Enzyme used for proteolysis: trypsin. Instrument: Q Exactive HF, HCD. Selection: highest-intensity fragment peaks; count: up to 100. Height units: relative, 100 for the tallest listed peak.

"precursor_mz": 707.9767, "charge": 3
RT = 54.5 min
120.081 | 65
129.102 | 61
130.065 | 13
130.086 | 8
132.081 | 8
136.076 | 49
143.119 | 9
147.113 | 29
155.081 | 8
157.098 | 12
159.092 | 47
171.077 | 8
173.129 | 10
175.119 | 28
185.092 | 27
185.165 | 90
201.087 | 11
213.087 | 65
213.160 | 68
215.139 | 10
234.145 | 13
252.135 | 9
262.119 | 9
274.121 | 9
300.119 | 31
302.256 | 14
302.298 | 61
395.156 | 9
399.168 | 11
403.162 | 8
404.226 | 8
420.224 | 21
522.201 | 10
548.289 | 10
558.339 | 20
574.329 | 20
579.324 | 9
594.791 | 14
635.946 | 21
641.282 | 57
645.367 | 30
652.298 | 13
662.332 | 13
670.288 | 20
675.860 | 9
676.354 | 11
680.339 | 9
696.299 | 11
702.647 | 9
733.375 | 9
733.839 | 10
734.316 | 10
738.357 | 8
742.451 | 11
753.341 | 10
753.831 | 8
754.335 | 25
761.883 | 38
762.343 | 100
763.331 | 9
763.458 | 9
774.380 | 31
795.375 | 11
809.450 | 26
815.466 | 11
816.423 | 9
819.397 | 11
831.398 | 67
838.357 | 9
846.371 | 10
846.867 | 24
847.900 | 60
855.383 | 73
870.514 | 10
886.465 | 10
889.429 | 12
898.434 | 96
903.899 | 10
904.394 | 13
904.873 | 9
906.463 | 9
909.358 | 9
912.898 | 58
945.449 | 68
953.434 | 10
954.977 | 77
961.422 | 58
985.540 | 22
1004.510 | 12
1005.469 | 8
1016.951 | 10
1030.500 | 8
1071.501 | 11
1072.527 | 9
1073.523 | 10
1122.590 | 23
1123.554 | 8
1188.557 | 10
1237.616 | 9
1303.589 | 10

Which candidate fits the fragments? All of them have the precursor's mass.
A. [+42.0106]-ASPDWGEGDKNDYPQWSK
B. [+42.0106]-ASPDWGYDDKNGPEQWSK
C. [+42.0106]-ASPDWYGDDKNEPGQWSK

Answer: B ([+42.0106]-ASPDWGYDDKNGPEQWSK). Matched b and y fragment ions: 10 for A, 18 for B and 16 for C.

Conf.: very high
Matched peaks: 129.102 = y1-18, 130.086 = y1-17, 136.076 = immonium Y, 147.113 = y1, 159.092 = immonium W, 201.087 = b2, 234.145 = y2, 300.119 = int SPD, 395.156 = b4-18, 399.168 = int PDW, 420.224 = y3, 522.201 = int DWGY, 548.289 = y4, 594.791 = y10^2, 641.282 = y16^3, 652.298 = y11^2, 733.839 = y12^2, 753.341 = y13-18^2, 753.831 = y13-17^2, 762.343 = y13^2, 774.380 = y6, 831.398 = y7, 846.371 = y14-18^2, 846.867 = y14-17^2, 855.383 = y14^2, 903.899 = y15-18^2, 904.394 = y15-17^2, 912.898 = y15^2, 945.449 = y8, 961.422 = y16^2, 1073.523 = y9, 1188.557 = y10, 1303.589 = y11